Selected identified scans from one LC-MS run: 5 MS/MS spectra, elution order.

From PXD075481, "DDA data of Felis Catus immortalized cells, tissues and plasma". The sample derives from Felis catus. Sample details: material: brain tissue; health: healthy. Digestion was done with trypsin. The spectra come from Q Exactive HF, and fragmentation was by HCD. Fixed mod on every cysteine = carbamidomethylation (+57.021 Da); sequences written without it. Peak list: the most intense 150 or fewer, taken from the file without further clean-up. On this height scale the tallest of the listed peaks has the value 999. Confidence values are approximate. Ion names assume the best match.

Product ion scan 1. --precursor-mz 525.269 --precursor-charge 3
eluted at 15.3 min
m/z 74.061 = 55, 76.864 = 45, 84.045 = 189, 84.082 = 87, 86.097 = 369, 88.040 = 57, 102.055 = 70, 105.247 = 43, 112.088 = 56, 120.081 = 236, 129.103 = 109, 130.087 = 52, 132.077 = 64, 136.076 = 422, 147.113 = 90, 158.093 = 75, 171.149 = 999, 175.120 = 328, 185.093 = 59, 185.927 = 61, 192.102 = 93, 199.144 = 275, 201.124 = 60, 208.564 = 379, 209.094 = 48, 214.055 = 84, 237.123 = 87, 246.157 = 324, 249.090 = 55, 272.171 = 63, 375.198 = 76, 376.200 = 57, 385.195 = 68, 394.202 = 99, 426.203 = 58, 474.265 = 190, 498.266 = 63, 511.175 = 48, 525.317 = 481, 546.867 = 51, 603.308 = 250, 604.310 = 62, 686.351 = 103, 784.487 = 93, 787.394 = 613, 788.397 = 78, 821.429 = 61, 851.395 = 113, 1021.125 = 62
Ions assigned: 74.061 is y1^2, 84.045 is E-H2O immonium, 84.082 is K-NH3 immonium, 102.055 is E immonium, 120.081 is F immonium, 129.103 is y1-H2O, 130.087 is y1-NH3, 147.113 is y1, 185.093 is b2, 385.195 is y8-H2O^2, 394.202 is y8^2, 474.265 is y5, 603.308 is y6, 604.310 is y6 isotope, 686.351 is y13-H2O^2, 787.394 is b7, 788.397 is b7 isotope
Possible identities:
1) SPFEVQVSPEAGAQK - strong

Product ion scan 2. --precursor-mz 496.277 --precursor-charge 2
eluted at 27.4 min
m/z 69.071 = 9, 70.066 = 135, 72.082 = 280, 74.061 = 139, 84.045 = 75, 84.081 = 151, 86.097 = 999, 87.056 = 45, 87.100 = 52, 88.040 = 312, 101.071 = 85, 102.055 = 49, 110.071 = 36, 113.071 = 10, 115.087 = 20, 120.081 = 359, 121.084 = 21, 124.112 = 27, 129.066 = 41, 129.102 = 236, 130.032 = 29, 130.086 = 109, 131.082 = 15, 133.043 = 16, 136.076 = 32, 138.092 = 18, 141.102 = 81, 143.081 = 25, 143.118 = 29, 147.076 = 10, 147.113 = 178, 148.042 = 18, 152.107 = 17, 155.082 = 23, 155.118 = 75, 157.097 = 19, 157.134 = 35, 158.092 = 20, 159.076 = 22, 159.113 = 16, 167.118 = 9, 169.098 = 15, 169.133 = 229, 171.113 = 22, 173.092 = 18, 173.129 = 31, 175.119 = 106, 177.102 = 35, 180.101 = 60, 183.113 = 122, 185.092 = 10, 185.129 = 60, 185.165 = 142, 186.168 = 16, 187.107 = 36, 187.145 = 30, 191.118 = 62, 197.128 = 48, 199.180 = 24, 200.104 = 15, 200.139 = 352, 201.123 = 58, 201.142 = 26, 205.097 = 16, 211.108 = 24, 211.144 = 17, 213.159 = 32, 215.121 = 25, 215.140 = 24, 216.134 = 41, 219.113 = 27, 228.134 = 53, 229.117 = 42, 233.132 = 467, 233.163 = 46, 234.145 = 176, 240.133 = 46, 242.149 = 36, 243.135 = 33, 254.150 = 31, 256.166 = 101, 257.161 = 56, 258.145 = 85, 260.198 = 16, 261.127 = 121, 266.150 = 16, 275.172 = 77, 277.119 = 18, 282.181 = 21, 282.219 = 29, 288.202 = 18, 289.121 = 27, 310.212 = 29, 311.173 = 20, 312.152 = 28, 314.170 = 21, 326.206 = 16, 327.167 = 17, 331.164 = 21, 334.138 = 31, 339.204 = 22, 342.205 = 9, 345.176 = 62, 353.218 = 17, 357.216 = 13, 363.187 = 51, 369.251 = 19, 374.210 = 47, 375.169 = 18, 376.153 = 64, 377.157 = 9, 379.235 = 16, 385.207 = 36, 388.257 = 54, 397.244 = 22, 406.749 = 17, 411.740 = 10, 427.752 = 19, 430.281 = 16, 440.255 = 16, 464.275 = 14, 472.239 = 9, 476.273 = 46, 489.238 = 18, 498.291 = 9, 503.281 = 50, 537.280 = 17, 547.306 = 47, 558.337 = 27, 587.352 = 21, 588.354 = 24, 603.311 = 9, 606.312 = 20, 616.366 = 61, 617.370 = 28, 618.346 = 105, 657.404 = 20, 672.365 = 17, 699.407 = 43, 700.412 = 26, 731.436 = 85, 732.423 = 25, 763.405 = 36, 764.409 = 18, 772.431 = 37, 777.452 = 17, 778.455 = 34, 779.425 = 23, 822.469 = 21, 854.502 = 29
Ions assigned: 84.045 is E-H2O immonium, 84.081 is K-NH3 immonium, 86.097 is L/I immonium, 87.100 is L/I immonium isotope, 102.055 is E immonium, 129.102 is y1-H2O, 130.086 is y1-NH3, 147.113 is y1, 197.128 is b2-CH4SO, 216.134 is y2-H2O, 233.132 is a2, 234.145 is y2, 256.166 is int IAA, 261.127 is b2, 310.212 is b3-CH4SO, 314.170 is int ALE, 345.176 is y3-H2O, 357.216 is y7-H2O^2, 363.187 is y3, 369.251 is int IIAA, 374.210 is b3, 385.207 is int AALE, 476.273 is y4, 547.306 is y5, 618.346 is y6, 731.436 is y7
Possible identities:
1) M[Oxidation]IIAALESK - very strong
Probable second peptide in the scan: NLM[Oxidation]IDIQK, 2+, precursor 495.77. Ions: 228.134 is b2, 275.172 is y2, 375.169 is b3, 388.257 is y3, 503.281 is y4, 616.366 is y5, 763.405 is y6

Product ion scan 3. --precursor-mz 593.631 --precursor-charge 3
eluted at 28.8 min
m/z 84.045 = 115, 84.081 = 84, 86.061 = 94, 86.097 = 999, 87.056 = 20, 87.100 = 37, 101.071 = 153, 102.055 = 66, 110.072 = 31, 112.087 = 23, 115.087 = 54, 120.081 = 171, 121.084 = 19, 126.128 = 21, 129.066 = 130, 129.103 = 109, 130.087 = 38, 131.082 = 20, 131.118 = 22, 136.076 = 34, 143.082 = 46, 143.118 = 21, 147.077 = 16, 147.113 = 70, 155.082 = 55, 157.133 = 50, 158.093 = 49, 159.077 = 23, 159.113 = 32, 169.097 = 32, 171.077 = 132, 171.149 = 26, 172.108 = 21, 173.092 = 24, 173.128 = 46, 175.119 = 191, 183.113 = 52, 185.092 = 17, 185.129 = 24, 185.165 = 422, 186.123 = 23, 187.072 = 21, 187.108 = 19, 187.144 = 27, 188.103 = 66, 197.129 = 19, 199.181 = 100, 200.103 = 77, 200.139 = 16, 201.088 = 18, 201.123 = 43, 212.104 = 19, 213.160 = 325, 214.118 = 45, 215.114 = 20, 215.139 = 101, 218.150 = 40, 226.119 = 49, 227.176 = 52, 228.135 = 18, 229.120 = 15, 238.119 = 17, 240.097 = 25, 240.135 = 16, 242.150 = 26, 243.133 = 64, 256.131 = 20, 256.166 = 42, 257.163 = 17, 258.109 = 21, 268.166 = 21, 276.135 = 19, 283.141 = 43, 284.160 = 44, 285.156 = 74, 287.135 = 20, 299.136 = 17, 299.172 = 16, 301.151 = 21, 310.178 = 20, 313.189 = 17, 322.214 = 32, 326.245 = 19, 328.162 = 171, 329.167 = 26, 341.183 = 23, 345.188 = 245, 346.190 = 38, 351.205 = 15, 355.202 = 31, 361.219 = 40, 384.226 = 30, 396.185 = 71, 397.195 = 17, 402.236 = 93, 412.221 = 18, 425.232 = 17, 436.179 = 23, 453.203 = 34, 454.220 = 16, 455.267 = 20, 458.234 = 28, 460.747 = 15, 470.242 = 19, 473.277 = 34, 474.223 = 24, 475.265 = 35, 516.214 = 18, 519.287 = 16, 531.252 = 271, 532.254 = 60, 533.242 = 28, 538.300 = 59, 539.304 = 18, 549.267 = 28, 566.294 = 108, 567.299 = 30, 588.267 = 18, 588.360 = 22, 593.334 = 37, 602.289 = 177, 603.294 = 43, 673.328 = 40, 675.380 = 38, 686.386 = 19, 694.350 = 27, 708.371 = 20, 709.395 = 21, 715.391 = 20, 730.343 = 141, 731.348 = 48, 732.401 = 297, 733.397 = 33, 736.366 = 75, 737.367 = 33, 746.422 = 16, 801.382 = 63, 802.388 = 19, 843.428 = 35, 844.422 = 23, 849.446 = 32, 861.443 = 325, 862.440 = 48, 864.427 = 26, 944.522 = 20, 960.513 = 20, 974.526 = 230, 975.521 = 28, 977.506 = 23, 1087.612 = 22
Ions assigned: 84.045 is E-H2O immonium, 84.081 is K-NH3 immonium, 87.056 is N immonium, 101.071 is Q immonium, 102.055 is E immonium, 120.081 is F immonium, 121.084 is F immonium isotope, 129.103 is y1-H2O, 130.087 is y1-NH3, 147.113 is y1, 200.139 is y2-H2O, 201.123 is y2-NH3, 218.150 is y2, 228.135 is y5-H2O^2, 276.135 is b2, 341.183 is b3-CH4SO, 384.226 is y4-H2O, 402.236 is y4, 454.220 is b7^2, 455.267 is y5-H2O, 473.277 is y5, 516.214 is b4-NH3, 533.242 is b4, 686.386 is y7
Possible identities:
1) KM[Oxidation]EQFQVSVNVAPSAK - strong
Probable second peptide in the scan: VLIEGSINSVR, 2+, precursor 593.84. Ions: 175.119 is y1, 213.160 is b2, 326.245 is b3, 361.219 is y3, 475.265 is y4, 675.380 is y6, 732.401 is y7, 861.443 is y8, 974.526 is y9, 1087.612 is y10

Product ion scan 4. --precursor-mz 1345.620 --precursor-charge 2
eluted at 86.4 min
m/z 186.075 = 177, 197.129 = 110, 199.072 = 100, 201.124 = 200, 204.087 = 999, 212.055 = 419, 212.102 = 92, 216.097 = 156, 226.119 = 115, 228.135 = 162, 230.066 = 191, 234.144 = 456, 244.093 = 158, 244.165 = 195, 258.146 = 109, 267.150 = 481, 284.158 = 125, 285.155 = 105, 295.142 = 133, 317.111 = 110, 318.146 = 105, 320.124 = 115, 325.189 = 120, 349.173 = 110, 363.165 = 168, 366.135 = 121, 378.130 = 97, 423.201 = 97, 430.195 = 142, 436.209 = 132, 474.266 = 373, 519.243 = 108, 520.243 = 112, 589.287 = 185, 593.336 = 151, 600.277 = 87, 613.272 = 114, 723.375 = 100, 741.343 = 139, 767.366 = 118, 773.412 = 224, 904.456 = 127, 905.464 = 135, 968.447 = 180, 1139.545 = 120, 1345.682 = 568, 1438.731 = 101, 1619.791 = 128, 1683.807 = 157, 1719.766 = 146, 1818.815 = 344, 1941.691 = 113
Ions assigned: 258.146 is y2-NH3, 317.111 is b3, 430.195 is b4, 474.266 is y4, 589.287 is y5, 741.343 is b7-H2O, 773.412 is y7, 1719.766 is y15, 1818.815 is y16
Possible identities:
1) DSNIDLTIVEDEEEESVALDQAQK - strong

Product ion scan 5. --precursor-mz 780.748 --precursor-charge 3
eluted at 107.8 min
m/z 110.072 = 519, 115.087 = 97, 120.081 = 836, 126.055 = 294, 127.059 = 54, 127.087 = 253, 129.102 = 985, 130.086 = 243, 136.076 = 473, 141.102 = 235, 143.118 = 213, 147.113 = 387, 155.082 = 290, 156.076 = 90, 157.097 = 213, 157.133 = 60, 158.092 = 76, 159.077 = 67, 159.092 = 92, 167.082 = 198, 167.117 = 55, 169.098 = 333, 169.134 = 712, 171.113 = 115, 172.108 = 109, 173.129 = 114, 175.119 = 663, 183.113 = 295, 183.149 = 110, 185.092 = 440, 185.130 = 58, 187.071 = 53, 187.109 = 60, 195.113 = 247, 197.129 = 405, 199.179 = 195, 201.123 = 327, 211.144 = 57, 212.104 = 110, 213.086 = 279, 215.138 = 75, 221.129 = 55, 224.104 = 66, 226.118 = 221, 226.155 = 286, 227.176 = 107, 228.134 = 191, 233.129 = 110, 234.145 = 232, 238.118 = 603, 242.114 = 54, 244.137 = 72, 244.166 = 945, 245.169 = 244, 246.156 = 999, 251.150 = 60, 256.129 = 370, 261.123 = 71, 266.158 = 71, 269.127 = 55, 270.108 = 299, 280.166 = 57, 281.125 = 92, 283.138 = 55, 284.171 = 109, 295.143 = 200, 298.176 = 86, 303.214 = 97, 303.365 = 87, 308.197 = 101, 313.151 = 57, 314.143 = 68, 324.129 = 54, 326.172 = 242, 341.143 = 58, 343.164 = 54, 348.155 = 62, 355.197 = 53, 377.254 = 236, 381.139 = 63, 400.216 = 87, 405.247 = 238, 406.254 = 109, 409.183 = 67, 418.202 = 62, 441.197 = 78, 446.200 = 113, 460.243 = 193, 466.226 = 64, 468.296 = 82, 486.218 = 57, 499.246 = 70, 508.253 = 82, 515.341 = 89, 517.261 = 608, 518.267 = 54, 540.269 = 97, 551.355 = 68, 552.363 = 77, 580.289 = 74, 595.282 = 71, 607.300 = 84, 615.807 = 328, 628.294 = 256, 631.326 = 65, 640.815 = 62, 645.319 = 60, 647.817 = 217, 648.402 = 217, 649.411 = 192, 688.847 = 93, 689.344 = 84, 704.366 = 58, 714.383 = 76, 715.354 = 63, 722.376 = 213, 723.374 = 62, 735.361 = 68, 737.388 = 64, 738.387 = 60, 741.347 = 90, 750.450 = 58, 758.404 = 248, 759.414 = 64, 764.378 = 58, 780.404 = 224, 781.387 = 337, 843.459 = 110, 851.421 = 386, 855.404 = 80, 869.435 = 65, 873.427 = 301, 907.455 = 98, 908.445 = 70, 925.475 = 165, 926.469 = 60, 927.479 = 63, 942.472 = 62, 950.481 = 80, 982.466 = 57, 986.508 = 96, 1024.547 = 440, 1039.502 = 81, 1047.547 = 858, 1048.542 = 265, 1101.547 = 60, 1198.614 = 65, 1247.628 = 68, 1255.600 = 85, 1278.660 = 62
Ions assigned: 129.102 is y1-H2O, 130.086 is y1-NH3, 141.102 is b3-H2O^2, 147.113 is y1, 234.145 is y2, 460.243 is y4, 499.246 is y5-H2O, 517.261 is y5, 518.267 is y5 isotope, 628.294 is y6-NH3, 645.319 is y6, 758.404 is y7, 843.459 is b9, 873.427 is y8, 986.508 is y9, 1101.547 is y10, 1198.614 is y11, 1255.600 is y12
Possible identities:
1) LKGDVSSVGLEGPDIDLQGPESK - strong